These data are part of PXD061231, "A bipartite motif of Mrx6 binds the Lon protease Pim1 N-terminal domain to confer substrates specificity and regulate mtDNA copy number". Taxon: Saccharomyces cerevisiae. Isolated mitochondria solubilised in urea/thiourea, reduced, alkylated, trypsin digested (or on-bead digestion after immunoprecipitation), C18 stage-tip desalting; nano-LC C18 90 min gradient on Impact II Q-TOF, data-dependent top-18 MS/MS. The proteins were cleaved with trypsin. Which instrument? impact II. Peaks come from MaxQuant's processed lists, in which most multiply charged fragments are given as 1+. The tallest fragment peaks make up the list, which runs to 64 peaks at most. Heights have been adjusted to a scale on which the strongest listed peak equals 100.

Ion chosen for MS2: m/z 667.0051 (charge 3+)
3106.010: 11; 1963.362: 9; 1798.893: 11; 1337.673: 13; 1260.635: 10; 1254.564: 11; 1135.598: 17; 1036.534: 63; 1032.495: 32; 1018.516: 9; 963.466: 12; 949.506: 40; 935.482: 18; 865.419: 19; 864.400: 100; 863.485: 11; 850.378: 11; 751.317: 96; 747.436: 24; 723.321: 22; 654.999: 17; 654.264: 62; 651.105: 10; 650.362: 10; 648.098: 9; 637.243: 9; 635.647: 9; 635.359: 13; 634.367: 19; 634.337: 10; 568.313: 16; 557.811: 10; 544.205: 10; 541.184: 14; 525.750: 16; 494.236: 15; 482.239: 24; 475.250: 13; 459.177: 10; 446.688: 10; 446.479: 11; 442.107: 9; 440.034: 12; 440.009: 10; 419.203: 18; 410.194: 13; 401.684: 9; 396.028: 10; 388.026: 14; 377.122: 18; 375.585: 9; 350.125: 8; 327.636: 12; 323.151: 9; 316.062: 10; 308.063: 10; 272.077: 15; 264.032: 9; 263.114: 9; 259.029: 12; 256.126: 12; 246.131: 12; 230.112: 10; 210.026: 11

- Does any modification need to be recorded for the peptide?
  Yep: carbamidomethylation on C1 and carbamidomethylation on C14.

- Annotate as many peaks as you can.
  y5 = 634.367 | y6 +L = 747.436 | y8 +SD = 949.506 | y8 2+ = 475.250 | y9 +S = 1036.534 | y10 +V = 1135.598 | y10 2+ = 568.313 | b4 = 541.184 | b5 +L = 654.264 | b5 2+ = 327.636 | b6 +P = 751.317 | b7 +I = 864.400 | b8 +V = 963.466 | b8 2+ = 482.239 | b9 2+ +S = 525.750 | y9-H2O = 1018.516 | b5-NH3 = 637.243 | b9-H2O = 1032.495 | a6 = 723.321 | int EHNL = 494.236

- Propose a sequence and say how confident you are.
  C(+57.02)EHNLPIVSSDLTC(+57.02)ILK (very high)